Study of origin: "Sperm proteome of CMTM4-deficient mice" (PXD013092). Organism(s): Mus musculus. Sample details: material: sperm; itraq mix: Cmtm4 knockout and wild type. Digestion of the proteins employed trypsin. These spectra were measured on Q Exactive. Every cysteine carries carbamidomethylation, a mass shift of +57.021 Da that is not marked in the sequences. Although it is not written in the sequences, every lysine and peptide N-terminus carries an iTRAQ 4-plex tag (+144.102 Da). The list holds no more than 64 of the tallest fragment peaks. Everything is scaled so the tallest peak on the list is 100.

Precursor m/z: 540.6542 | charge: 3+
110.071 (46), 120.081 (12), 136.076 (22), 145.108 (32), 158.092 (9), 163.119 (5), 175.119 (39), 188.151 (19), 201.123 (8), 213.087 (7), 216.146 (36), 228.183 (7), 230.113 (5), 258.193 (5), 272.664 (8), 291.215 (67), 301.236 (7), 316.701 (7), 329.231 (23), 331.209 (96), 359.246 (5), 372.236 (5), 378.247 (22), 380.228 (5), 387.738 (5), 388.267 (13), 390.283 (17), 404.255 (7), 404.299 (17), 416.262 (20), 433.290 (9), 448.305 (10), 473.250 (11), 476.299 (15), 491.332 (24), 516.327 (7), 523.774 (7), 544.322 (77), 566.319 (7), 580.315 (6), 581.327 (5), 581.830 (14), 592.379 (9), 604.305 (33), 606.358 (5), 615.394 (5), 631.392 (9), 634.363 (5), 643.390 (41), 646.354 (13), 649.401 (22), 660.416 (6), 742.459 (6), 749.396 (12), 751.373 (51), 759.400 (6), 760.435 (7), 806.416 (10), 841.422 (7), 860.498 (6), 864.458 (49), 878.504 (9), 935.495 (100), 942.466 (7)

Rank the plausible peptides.
GTIQVVTQGTSLK
Probability: 0.99

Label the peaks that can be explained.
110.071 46 unknown
120.081 12 unknown
136.076 22 unknown
145.108 32 cleaved tag
158.092 9 unknown
163.119 5 unknown
175.119 39 unknown
188.151 19 unknown
201.123 8 unknown
213.087 7 unknown
216.146 36 unknown
228.183 7 unknown
230.113 5 unknown
258.193 5 unknown
272.664 8 unknown
291.215 67 y1
301.236 7 unknown
316.701 7 unknown
329.231 23 unknown
331.209 96 unknown
359.246 5 unknown
372.236 5 unknown
378.247 22 unknown
380.228 5 y6-H2O++
387.738 5 unknown
388.267 13 a3
390.283 17 unknown
404.255 7 unknown
404.299 17 y2
416.262 20 b3
433.290 9 unknown
448.305 10 unknown
473.250 11 unknown
476.299 15 unknown
491.332 24 y3
516.327 7 a4
523.774 7 unknown
544.322 77 b4
566.319 7 unknown
580.315 6 unknown
581.327 5 unknown
581.830 14 unknown
592.379 9 y4
604.305 33 unknown
606.358 5 unknown
615.394 5 a5
631.392 9 y5-H2O
634.363 5 unknown
643.390 41 b5
646.354 13 unknown
649.401 22 y5
660.416 6 unknown
742.459 6 b6
749.396 12 unknown
751.373 51 unknown
759.400 6 unknown
760.435 7 y6-NH3
806.416 10 unknown
841.422 7 unknown
860.498 6 y7-H2O
864.458 49 unknown
878.504 9 y7
935.495 100 unknown
942.466 7 unknown

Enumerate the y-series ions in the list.
y1, y2, y3, y4, y5 and y7.

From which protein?
D-3-phosphoglycerate dehydrogenase (Phgdh, Q61753), residues 352 to 364.